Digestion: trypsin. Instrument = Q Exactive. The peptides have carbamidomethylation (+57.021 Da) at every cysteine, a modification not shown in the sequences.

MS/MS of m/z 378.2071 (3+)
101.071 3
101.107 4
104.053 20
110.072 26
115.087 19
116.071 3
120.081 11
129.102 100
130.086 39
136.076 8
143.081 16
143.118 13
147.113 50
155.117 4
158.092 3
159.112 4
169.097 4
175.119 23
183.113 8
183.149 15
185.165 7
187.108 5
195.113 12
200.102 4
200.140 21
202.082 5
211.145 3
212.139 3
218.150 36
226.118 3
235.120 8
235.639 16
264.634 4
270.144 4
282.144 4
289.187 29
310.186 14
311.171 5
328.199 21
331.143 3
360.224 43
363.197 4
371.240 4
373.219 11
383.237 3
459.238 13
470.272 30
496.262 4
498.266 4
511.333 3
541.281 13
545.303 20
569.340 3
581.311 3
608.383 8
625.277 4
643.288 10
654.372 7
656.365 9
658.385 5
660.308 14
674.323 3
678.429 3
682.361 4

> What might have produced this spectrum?
KAQMSNIAAAK (fairly confident)

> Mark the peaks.
101.071,imm Q
101.107,a1
104.053,imm M
115.087,int. AA-CO
129.102,y1-H2O
130.086,y1-NH3
143.081,int. AA
147.113,y1
183.113,b2-NH3
200.102,int. AQ
200.140,b2
202.082,int. SN
218.150,y2
264.634,b5-H2O++
289.187,y3
310.186,b3-H2O
311.171,b3-NH3
328.199,b3
331.143,int. AQM
360.224,y4
459.238,b4
643.288,b6-NH3
660.308,b6